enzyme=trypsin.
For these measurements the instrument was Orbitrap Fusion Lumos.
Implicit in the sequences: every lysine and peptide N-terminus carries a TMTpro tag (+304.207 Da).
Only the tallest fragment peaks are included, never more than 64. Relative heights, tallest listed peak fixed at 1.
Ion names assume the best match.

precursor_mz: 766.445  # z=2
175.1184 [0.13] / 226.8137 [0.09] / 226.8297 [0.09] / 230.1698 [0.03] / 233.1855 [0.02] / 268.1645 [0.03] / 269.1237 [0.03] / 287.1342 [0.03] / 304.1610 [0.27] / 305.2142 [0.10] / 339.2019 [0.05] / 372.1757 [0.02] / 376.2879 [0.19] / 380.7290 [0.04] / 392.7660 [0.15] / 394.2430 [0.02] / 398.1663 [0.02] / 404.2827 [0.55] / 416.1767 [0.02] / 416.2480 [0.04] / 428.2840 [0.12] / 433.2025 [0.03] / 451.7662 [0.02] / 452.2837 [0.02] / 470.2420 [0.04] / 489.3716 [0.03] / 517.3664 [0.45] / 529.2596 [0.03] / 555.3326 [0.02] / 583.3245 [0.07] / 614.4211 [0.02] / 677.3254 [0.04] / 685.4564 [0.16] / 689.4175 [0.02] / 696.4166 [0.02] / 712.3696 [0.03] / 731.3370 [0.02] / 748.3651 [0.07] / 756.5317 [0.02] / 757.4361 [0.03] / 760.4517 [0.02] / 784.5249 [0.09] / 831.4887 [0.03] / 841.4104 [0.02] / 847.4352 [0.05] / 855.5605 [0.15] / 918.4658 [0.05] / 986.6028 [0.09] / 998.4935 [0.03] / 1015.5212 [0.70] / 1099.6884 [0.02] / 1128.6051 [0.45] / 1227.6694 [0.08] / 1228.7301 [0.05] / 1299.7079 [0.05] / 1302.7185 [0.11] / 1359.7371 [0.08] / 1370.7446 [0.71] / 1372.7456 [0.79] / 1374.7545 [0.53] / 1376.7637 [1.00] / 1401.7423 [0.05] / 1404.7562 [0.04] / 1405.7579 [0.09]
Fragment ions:
175.1184: y1 +R
304.1610: y2 +E
433.2025: y3 +E
677.3254: y5 +ML
748.3651: y6 +A
847.4352: y7 +V
918.4658: y8 +A
1015.5212: y9 +P
1128.6051: y10 +L
404.2827: b1 +V
517.3664: b2 +L
614.4211: b3 +P
685.4564: b4 +A
784.5249: b5 +V
855.5605: b6 +A
986.6028: b7 +M
1099.6884: b8 +L
1228.7301: b9 +E
287.1342: y2-17
416.1767: y3-17
529.2596: y4-17
731.3370: y6-17
998.4935: y9-17
376.2879: a1
489.3716: a2
756.5317: a5
757.4361: p-18^2
268.1645: int(PAV)
339.2019: int(PAVA)
372.1757: int(LEE)
470.2420: int(PAVAM)
583.3245: int(PAVAML)
305.2142: whole tag
Match: VLPAVAMLEER, probability 0.99
Modifications: only the fixed ones
Monoisotopic mass: 1530.8764 Da
Matched intensity: 48%
Cleavages seen: 10 of 10
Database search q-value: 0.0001
Measured neutral mass: 1530.875 Da
Order taken from the database: none